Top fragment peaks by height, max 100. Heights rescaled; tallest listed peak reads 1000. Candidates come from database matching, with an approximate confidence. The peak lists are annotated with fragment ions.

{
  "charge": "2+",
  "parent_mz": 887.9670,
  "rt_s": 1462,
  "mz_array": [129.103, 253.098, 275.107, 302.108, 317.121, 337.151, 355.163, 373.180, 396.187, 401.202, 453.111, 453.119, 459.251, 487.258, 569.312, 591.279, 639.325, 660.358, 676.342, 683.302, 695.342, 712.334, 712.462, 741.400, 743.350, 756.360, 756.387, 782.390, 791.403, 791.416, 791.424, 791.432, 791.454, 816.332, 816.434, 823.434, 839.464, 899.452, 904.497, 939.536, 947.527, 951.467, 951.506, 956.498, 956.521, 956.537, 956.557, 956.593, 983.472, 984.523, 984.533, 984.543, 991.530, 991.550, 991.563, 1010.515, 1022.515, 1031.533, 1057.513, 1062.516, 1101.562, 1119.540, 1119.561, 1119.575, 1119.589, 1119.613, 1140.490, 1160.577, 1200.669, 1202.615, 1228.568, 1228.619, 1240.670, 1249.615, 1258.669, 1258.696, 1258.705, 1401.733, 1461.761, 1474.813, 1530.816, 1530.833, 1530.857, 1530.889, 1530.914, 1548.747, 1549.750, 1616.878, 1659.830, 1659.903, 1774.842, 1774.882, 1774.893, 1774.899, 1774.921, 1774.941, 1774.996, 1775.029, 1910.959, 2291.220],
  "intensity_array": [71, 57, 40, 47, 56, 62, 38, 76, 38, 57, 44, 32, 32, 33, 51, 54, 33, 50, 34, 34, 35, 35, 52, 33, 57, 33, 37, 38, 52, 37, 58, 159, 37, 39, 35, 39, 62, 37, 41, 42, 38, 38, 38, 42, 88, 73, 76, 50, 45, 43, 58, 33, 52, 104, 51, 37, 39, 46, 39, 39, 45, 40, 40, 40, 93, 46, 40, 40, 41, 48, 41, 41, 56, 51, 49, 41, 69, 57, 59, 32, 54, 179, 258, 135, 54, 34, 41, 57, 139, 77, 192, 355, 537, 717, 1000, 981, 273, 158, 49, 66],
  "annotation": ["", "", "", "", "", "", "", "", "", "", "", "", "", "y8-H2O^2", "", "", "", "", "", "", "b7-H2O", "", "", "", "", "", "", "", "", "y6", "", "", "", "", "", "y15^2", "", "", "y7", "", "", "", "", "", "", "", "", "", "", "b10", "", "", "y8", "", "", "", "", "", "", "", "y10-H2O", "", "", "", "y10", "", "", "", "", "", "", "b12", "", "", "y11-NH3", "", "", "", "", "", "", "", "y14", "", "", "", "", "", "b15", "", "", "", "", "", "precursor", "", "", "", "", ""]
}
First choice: EDGVVRGASIPFQFRP
Estimated confidence: 0.90
Other candidates: none found
Molecular formula: C80H123N23O23
Monoisotopic mass: 1773.9162 Da
Precursor error: +1.8 ppm
Matched intensity: 21%
Cleavages seen: 8 of 15
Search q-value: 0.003
Taxon: Homo sapiens
Order not shown by the fragments: G3-R6, G7-A8, P11-F12, Q13-R15

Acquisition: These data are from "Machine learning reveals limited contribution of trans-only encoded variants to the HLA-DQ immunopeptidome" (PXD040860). Sample organism: Homo sapiens. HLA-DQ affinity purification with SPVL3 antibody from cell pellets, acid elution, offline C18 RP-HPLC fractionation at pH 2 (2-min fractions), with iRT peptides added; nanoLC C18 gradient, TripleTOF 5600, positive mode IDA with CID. The peptides were analyzed without enzymatic digestion. MS used: TripleTOF 5600.